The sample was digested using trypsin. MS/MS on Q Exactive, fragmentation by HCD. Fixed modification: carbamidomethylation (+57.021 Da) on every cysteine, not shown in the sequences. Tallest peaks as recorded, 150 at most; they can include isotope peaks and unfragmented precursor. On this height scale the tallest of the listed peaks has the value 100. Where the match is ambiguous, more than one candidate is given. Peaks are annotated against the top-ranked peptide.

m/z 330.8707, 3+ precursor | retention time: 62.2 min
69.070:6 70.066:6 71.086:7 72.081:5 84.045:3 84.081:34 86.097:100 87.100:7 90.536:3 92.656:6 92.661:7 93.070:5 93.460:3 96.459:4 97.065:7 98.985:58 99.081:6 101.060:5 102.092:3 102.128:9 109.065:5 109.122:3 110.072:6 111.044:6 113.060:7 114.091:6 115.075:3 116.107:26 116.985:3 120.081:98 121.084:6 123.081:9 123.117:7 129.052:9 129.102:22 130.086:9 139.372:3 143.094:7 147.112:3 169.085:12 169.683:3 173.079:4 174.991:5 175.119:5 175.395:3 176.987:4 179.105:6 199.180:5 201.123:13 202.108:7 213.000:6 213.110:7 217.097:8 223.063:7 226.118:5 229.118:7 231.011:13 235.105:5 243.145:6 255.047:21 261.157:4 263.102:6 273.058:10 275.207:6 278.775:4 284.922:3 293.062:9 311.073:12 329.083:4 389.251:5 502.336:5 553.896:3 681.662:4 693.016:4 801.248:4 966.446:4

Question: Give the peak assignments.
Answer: [(147.112, "y1"), (275.207, "y2"), (389.251, "y3"), (502.336, "y4"), (261.157, "b2"), (129.102, "y1-H2O"), (130.086, "y1-NH3"), (243.145, "b2-H2O"), (84.081, "K-NH3 immonium"), (86.097, "L/I immonium"), (120.081, "F immonium"), (87.100, "L/I immonium 13C"), (121.084, "F immonium 13C")]

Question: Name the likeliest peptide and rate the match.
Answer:
  LFDLLNKK, probability 0.95

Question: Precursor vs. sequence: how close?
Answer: By calculation the m/z is 330.8709, which means an error of -0.7 ppm.

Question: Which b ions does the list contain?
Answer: b2.

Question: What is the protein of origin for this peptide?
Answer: Kinesin-like protein KIF2C (KIF2C, Q99661), residues 409 to 416.

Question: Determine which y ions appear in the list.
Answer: y1, y2, y3 and y4.